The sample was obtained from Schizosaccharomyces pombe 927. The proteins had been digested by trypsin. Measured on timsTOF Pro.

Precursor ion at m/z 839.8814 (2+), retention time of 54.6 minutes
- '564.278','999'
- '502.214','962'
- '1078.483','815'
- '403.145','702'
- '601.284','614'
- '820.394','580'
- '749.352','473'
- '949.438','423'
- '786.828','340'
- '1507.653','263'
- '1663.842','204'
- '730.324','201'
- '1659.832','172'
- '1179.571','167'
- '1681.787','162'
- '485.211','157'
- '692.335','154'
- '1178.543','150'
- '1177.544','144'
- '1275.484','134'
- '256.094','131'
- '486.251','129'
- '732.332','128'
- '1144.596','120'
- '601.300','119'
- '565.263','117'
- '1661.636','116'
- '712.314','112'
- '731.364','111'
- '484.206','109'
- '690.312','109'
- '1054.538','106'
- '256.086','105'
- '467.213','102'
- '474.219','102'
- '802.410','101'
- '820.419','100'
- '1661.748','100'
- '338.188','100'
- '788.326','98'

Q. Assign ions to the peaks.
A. 256.094 (b3-18) | 403.145 (b4) | 474.219 (a5) | 484.206 (b5-18) | 502.214 (b5) | 564.278 (y4) | 601.284 (b6) | 692.335 (y5) | 712.314 (b7-18) | 730.324 (b7) | 732.332 (y6-17) | 749.352 (y6) | 820.394 (y7) | 949.438 (y8) | 1078.483 (y9) | 1177.544 (y10) | 1178.543 (y10+i)

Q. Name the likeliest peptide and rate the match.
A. DSAEVVEEAGQPEYR
Estimated confidence: very high, 99%
Lower-ranked matches: nothing close

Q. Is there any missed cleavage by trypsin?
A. It has none.

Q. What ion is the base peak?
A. The ion at m/z 564.278 is y4, corresponding to the last 4 residues (PEYR), charge 1+.